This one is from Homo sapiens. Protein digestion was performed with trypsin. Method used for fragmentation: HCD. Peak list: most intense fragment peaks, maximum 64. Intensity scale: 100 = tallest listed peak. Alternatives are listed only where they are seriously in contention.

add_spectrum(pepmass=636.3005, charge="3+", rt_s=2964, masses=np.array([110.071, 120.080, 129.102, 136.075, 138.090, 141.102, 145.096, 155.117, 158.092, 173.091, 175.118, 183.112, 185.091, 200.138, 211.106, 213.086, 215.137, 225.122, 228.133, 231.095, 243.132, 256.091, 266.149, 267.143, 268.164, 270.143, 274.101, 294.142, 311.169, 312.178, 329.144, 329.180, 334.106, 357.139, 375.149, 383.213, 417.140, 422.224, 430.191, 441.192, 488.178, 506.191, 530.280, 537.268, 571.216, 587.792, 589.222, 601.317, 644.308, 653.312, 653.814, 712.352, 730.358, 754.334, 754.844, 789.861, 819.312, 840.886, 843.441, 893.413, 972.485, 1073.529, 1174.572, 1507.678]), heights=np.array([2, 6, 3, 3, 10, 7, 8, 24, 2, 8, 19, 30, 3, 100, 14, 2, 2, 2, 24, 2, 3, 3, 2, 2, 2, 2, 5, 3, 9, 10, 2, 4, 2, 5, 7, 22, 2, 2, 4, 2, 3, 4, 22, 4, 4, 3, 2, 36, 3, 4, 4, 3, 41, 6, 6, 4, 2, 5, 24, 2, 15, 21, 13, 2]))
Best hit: NLTASDMTTELEAFAHR
Probability correct: 0.99
Alternative assignments: none found
Theoretical neutral mass: 1905.8891 Da; Error: -4.9 ppm; Explained intensity: 78%; Species: Homo sapiens; Order not shown by the fragments: N1-L2, S5-D6
Identified fragments:
mz,ion
110.07,immonium H
120.08,immonium F
145.10,int. TA-CO
158.09,y1-NH3+
173.09,int. TA
175.12,y1+
200.14,a2+
211.11,b2-NH3+
213.09,int. TE-H2O
215.14,int. LT
225.12,int. EL-H2O
228.13,b2+
231.10,int. TE
243.13,int. EL
256.09,int. ASD-H2O
274.10,int. ASD
311.17,b3-H2O+
312.18,y2+
329.18,b3+
334.11,int. SDM
375.15,int. TASD
383.21,y3+
422.22,y7++
530.28,y4+
537.27,y9++
587.79,y10++
601.32,y5+
644.31,y11-H2O++
653.31,y11++
653.81,y11++ 13C
712.35,y6-H2O+
730.36,y6+
754.33,y13++
789.86,y14++
843.44,y7+
972.49,y8+
1073.53,y9+
1174.57,y10+
1507.68,y13+